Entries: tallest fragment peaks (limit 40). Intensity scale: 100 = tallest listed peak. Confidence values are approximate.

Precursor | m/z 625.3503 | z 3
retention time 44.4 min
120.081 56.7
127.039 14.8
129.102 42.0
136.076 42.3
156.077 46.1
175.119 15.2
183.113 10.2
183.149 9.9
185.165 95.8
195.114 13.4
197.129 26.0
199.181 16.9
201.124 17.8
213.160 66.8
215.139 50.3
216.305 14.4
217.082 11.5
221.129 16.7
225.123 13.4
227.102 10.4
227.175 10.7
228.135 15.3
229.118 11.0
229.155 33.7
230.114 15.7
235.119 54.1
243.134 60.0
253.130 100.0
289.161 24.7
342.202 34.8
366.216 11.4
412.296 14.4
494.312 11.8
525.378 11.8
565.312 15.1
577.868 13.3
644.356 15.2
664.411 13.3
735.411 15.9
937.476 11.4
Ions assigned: 156.077 (y1) | 253.130 (y2) | 366.216 (y3) | 494.312 (y4) | 664.411 (y6) | 213.160 (b2) | 342.202 (b3) | 235.119 (y2-H2O) | 185.165 (a2)
Sequences that fit: {"VLEILNGDNELGIKIPH": "very likely, 90%"}
Modifications: none
Formula: C84H140N22O26
Calculated mass: 1873.0309 Da
Matched intensity: 40%
From protein: Cat eye syndrome critical region protein 5 (AA0117_g1702, A0A177D935)
Precursor neutral mass: 1873.029 Da
Stretches of unproven order: V1-L2, I4-L11, G12-I13

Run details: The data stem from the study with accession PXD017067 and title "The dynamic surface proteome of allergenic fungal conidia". Conditions of this sample: organism: Alternaria alternata; material: resting conidia. Digestion: trypsin. Source instrument: Q Exactive.